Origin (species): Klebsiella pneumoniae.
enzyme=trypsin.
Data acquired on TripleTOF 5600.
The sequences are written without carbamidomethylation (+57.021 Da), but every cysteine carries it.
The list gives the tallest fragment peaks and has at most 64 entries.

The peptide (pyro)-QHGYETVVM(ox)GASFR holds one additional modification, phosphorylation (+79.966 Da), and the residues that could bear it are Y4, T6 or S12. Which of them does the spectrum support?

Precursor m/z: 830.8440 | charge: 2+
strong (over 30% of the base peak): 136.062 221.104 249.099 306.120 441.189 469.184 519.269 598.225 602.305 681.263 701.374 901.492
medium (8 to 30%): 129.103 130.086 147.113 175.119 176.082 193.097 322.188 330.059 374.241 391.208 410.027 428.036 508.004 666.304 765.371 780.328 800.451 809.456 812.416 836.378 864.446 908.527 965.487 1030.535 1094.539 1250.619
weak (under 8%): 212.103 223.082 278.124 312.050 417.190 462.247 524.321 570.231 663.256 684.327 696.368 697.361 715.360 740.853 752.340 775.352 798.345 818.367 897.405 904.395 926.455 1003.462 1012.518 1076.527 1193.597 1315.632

Site assignment: S12 ((pyro)-QHGYETVVM(ox)GAS(ph)FR). Putting the modification on S12 matches b7 at 798.345 and b8 at 897.405; putting it on T6 does not. S12, not Y4, is consistent with b4 at 469.184, b5 at 598.225 and b7 at 798.345.

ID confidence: 99%
Fragment annotation:
y1: 175.119
y2: 322.188
b2: 249.099
b3: 306.120
b4: 469.184
b5: 598.225
b7: 798.345
b8: 897.405
y3-H3PO4: 391.208
y4-H3PO4: 462.247
y5-H3PO4: 519.269
y6-H3PO4: 666.304
y7-H3PO4: 765.371
y8-H3PO4: 864.446
y9-H3PO4: 965.487
y10-H3PO4: 1094.539
b6-H2O: 681.263
b7-H2O: 780.328
a2: 221.104
a3: 278.124
a4: 441.189
a5: 570.231